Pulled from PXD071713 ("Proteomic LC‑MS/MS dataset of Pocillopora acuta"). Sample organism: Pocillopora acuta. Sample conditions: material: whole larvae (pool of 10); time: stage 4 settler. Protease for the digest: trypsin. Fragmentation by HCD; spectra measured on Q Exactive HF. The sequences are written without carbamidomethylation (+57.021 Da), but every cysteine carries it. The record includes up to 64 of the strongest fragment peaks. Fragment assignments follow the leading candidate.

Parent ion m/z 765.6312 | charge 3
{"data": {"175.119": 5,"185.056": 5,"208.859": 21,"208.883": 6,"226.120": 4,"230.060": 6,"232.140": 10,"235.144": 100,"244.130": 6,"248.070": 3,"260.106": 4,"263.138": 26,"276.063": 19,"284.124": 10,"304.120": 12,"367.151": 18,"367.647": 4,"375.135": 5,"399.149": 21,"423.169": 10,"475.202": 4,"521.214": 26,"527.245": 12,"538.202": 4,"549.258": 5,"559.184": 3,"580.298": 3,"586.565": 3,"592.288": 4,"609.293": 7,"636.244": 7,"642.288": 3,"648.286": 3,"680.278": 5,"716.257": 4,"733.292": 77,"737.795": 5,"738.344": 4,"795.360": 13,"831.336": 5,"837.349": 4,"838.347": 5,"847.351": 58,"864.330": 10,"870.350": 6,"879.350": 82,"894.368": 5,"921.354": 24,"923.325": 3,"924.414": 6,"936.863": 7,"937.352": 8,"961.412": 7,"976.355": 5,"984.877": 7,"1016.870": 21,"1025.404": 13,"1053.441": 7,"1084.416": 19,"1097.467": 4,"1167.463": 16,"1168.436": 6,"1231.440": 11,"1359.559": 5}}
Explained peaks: y1+ 175.119; y2+ 232.140; y4+ 521.214; y5+ 636.244; y6+ 733.292; y6++ 367.151; y7+ 864.330; y8+ 921.354; y9+ 1084.416; y11+ 1359.559; y11++ 680.278; y12++ 737.795; y15++ 879.350; y16++ 936.863; y17++ 1016.870; b2+ 263.138; b3+ 423.169; b4+ 538.202; y15-CH4SO++ 847.351; y15-H2O++ 870.350; y17-CH4SO++ 984.877; a2+ 235.144; int(DK) 244.130; int(CD-CO) 248.070; int(VC) 260.106; int(CD) 276.063; int(PGE) 284.124; int(VCD) 375.135; int(DPGE) 399.149; int(PGEDK) 527.245; int(PDCEG) 559.184
Candidates:
1) YVCDPGEDKM[+15.9949]YGMPDCEGR | 0.99
Mods: oxidation on M10; Calculated mass: 2293.8748 Da; Intensity explained: 74%; Backbone bonds with an ion: 13 of 18; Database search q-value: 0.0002; Observed mass: 2293.872 Da